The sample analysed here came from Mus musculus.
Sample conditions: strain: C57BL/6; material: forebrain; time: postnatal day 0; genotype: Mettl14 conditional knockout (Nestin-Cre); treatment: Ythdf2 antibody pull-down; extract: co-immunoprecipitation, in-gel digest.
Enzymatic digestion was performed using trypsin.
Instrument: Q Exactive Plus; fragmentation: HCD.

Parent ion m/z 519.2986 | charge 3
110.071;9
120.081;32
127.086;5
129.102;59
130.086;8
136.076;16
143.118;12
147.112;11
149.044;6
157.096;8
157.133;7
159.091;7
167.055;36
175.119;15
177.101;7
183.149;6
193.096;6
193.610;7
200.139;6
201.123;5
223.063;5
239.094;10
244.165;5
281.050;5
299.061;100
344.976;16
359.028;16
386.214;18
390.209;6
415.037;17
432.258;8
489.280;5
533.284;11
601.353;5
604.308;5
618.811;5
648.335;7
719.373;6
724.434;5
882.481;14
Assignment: [Carbamidomethyl]-SGKAPILIATDVASR 30% / other 70%
Observed mass: 1554.874 Da
Fragment ions:
* 175.119 = y_1+
* 432.258 = y_4+
* 648.335 = y_6+
* 719.373 = y_7+
* 724.434 = b_7+